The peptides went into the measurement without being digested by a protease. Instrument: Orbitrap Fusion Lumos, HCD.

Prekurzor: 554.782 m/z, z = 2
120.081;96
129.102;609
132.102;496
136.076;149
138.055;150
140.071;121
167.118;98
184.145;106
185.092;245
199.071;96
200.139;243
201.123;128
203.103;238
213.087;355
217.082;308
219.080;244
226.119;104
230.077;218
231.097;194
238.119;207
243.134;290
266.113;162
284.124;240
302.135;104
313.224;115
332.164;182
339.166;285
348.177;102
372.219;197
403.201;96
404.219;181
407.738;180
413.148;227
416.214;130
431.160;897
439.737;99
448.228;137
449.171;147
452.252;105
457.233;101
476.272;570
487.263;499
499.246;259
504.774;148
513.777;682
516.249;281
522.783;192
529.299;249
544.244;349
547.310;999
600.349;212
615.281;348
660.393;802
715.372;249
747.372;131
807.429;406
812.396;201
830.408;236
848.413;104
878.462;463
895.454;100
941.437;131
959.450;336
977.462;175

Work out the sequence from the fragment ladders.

Neutral precursor mass: 1107.549 Da, from m/z 554.782 at charge 2+.

Here is the y series, read from the C-terminus and starting from water plus a proton (19.018):
y1 132.102: +113.084 = L/I
y3 348.177: +216.075 = a gap consistent with C + L/I, or D + T, or E + S
y4 476.272: +128.095 = K
y5 547.310: +71.038 = A
y6 660.393: +113.083 = L/I
y7 807.429: +147.036 = M(+15.99)
y8 878.462: +71.033 = A
The whole peptide (MH+) lies 230.09 above the last y ion, matching a gap consistent with E + T, or M + V

b series, N-terminal end first, starting from the mass of a proton (1.007):
b2 231.097: +230.090 = a gap consistent with E + T, or M + V
b3 302.135: +71.038 = A
b4 449.171: +147.036 = M(+15.99)
b(n) 848.413: +399.242 = an open gap
b(n) 977.462: +129.049 = E
The gap from the last b ion to the whole peptide (MH+, less water) is 113.08, which corresponds to L/I

Given the precursor mass, the b ion at 848.413 and the y ion at 348.177 break bonds that are 87.03 apart: S

Result: (230.090 Da)AM(+15.99)LAKSEL, incomplete where a mass is shown. Mass does not tell L from I, so L stands for either.

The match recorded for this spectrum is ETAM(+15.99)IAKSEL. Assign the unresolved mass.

230.090 = ET (calculated 230.090)
Total: 1107.548 Da calculated, 1107.549 Da from the precursor.

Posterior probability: 99%
Marked peaks:
132.10  y1
199.07  int(SE-H2O)
200.14  int(AK)
203.10  a2
213.09  b2-H2O
217.08  int(SE)
219.08  int(AM(+15.99))
231.10  b2
243.13  y2-H2O
284.12  b3-H2O
302.14  b3
313.22  int(IAK)
332.16  int(AM(+15.99)I)
348.18  y3
372.22  y7-CH4SO(2+)
403.20  int(AM(+15.99)IA)
404.22  y7(2+)
407.74  y8-CH4SO(2+)
416.21  int(AKSE)
431.16  b4-H2O
439.74  y8(2+)
449.17  b4
476.27  y4
522.78  precursor-CH4SO(2+)
529.30  y5-H2O
544.24  b5-H2O
547.31  y5
615.28  b6-H2O
660.39  y6
807.43  y7
830.41  b8-H2O
848.41  b8
878.46  y8
959.45  b9-H2O
977.46  b9